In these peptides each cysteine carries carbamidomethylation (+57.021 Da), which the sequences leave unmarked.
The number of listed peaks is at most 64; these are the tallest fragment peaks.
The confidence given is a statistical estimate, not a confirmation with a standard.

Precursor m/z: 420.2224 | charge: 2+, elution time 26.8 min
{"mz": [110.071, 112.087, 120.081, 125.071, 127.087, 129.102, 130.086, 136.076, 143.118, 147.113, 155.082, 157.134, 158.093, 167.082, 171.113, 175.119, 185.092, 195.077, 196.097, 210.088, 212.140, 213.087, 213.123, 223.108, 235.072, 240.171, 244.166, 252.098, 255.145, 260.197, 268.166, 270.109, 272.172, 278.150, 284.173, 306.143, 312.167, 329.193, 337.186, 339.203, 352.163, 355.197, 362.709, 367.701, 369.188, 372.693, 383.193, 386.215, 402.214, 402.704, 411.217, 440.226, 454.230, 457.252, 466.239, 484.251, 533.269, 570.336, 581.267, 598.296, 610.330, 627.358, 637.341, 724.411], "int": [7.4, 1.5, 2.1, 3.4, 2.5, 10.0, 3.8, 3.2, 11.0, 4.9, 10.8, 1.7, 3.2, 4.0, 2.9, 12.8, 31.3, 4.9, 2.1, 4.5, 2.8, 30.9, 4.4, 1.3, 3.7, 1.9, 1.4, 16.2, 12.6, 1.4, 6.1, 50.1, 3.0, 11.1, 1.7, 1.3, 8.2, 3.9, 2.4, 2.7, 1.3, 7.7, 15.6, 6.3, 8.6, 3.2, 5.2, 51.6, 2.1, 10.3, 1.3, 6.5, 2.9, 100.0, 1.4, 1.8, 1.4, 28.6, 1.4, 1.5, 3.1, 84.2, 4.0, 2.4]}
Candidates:
1. DPGLAGGPR	99%
Mods: none | Calculated mass: 838.4297 Da | Intensity explained: 82% | Protein match: Retinal guanylyl cyclase 1 (GUCY2D, Q02846) | Taxon: Homo sapiens | Measured neutral mass: 838.430 Da | Residues the ladder does not order: none
Peak annotations:
imm R-NH3: 112.087
internal PG-CO: 127.087
internal GL-CO: 143.118
internal PG: 155.082
y1-NH3: 158.093
internal GL: 171.113
y1: 175.119
a2: 185.092
b2-H2O: 195.077
b2: 213.087
b3-H2O: 252.098
y2-NH3: 255.145
internal PGL: 268.166
b3: 270.109
y2: 272.172
y3-NH3: 312.167
y3: 329.193
internal PGLA: 339.203
a4: 355.197
y8^2: 362.709
y4-NH3: 369.188
b4: 383.193
y4: 386.215
parent-H2O^2: 411.217
y5-NH3: 440.226
b5: 454.230
y5: 457.252
y6: 570.336
y7-NH3: 610.330
y7: 627.358
y8: 724.411

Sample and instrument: This one is from Homo sapiens. Experimental condition: clinical group: histologically normal; time: adult; material: retina; extract: SDS-PAGE gel protein fractionation; method: gel fractionation, LTQ Orbitrap Elite; fraction: 06. Digestion of the proteins employed trypsin. Fragmentation mode: HCD.